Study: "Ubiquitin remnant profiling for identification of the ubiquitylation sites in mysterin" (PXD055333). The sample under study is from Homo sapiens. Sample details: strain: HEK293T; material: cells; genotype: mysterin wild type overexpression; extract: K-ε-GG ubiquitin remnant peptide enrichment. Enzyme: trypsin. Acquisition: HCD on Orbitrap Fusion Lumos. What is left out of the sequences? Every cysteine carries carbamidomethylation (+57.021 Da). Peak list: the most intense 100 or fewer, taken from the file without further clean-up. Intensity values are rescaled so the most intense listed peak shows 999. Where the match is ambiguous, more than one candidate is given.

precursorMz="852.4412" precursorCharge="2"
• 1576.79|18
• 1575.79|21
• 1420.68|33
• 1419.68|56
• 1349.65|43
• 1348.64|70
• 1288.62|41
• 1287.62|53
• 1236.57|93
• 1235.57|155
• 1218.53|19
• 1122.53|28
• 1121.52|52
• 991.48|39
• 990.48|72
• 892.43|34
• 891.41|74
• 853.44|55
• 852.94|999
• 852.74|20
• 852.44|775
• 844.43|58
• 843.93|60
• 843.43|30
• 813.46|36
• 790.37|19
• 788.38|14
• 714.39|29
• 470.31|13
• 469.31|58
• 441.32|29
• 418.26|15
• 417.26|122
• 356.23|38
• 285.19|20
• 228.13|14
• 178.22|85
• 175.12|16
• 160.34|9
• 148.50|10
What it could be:
1. KGVAINMVTEEDK(+114.04)R, probability 99%
Modifications: a diglycine remnant of ubiquitin on K13
Calculated mass: 1702.8672 Da
Precursor error: +0.4 ppm
Matched intensity: 95%
Backbone bonds with an ion: 10 of 13
Source protein: Eukaryotic initiation factor 4A-I (EIF4A1, P60842)
Neutral mass: 1702.868 Da
Explained peaks:
- 175.12: y1
- 417.26: y2
- 790.37: y5
- 891.41: y6
- 990.48: y7
- 1121.52: y8
- 1235.57: y9
- 1348.64: y10
- 1419.68: y11
- 1575.79: y13
- 788.38: y13++
- 285.19: b3
- 356.23: b4
- 469.31: b5
- 714.39: b7
- 813.46: b8
- 1287.62: b12
- 1218.53: y9-NH3
- 441.32: a5
- 843.43: parent-H2O++
- 843.93: parent-NH3++
- 852.44: parent++
- 228.13: int. IN
- 418.26: y2 M+1
- 470.31: b5 M+1
- 844.43: parent-NH3++ M+1
- 852.94: parent++ M+1
- 853.44: parent++ M+2
- 991.48: y7 M+1
- 1122.53: y8 M+1
- 1236.57: y9 M+1
- 1288.62: b12 M+1
- 1349.65: y10 M+1
- 1420.68: y11 M+1
- 1576.79: y13 M+1